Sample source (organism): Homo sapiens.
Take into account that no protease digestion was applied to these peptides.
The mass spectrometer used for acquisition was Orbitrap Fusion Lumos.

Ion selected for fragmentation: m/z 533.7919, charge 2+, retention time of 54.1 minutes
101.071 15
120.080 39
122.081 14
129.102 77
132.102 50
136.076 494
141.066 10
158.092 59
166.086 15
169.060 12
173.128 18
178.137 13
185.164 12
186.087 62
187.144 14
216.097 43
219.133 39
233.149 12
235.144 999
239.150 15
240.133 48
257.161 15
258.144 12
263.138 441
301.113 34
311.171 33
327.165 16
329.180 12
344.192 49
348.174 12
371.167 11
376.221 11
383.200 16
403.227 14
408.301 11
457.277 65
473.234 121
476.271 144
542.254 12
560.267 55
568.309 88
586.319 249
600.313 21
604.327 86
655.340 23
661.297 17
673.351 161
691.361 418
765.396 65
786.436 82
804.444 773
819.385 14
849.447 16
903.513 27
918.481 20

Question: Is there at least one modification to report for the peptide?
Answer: No modification to report.

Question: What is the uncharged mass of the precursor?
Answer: Mass (neutral) 1065.569 Da, computed as (m/z − 1.00728) × 2.

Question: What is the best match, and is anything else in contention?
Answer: YVISQKESL (confidence 0.99)

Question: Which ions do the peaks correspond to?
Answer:
| m/z | ion |
|---|---|
| 101.071 | Q immonium |
| 132.102 | y1 |
| 136.076 | Y immonium |
| 216.097 | int. SQ |
| 219.133 | y2 |
| 235.144 | a2 |
| 240.133 | int. KE-H2O |
| 257.161 | int. QK |
| 258.144 | int. KE |
| 263.138 | b2 |
| 311.171 | int. ISQ-H2O |
| 329.180 | int. ISQ |
| 344.192 | int. SQK |
| 348.174 | y3 |
| 376.221 | b3 |
| 457.277 | int. ISQK |
| 473.234 | int. SQKE |
| 476.271 | y4 |
| 586.319 | y5-H2O |
| 604.327 | y5 |
| 673.351 | y6-H2O |
| 691.361 | y6 |
| 786.436 | y7-H2O |
| 804.444 | y7 |
| 903.513 | y8 |

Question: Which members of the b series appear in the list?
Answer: b2 and b3.

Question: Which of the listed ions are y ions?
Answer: y1, y2, y3, y4, y5, y6, y7 and y8.